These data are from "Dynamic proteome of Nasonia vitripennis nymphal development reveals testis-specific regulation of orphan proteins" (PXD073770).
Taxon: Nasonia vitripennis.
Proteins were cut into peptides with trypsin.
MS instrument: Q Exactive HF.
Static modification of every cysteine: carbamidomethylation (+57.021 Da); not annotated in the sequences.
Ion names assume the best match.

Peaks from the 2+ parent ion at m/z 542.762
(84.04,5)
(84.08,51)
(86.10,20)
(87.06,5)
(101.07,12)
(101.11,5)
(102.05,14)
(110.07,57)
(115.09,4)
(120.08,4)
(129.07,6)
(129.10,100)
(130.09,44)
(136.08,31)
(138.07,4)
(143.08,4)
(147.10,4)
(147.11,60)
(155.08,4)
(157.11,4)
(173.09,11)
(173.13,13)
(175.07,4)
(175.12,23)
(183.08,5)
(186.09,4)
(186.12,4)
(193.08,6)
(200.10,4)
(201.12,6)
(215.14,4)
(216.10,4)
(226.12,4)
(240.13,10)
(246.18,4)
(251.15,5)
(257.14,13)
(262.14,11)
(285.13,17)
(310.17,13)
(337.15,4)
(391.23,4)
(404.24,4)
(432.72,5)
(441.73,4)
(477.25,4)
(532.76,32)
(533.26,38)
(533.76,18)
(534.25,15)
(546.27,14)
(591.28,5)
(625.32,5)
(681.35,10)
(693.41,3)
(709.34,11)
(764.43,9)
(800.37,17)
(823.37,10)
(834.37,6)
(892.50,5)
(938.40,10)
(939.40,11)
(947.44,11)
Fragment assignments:
- y_1-H2O, 129.10
- y_1, 147.11
- imm(K-NH3), 84.08
- y_1-NH3, 130.09
- imm(Y), 136.08
- prec-H2O^2, 533.76
- y_6, 800.37
- prec-NH3^2, 534.25
- b_4, 546.27
- imm(Q), 101.07
- y_2, 262.14
- b_7 13C, 939.40
- b_5, 709.34
- b_7, 938.40
- a_5, 681.35
- b_6, 823.37
- imm(K), 101.11
- imm(N), 87.06
- imm(Q-NH3), 84.04
- imm(F), 120.08
- a_3, 404.24
Proposed peptide: RQFNYNDK
Match confidence: very strong
PTMs: none
Molecular formula: C47H69N15O15
Monoisotopic mass: 1083.5098 Da
Share of listed intensity explained: 52%
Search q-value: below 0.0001
Taxon: Nasonia vitripennis
Residues the ladder does not order: R1-Q2, F3-N4